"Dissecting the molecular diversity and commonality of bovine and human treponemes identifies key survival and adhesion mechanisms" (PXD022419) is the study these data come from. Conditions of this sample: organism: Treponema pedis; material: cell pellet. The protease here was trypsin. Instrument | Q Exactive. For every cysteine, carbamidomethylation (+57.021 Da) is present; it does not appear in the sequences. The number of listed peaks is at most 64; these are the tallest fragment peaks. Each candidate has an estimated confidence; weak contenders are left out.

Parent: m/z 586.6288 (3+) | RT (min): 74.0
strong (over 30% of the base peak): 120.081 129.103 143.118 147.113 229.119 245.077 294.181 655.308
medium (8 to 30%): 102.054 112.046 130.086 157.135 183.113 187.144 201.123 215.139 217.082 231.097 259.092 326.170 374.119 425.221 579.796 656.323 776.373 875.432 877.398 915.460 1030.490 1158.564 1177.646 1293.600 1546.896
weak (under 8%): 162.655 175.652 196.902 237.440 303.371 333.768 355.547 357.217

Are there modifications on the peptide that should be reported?
No modifications to list.

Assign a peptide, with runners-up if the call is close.
IDEELKDFITEMFK (0.99)

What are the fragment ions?
102.054 = immonium E, 120.081 = immonium F, 129.103 = y1-H2O, 130.086 = y1-NH3, 147.113 = y1, 201.123 = a2, 229.119 = b2, 294.181 = y2, 374.119 = internal DEE, 425.221 = y3, 579.796 = y9 2+, 655.308 = y5, 915.460 = y7, 1030.490 = y8, 1158.564 = y9

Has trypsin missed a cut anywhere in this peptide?
1; cleavage was missed after K6.

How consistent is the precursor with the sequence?
Error in ppm: +3.0 (calculated m/z 586.6271).

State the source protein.
Peptide deformylase (def, S5ZXH2, Treponema pedis), residues 16 to 29.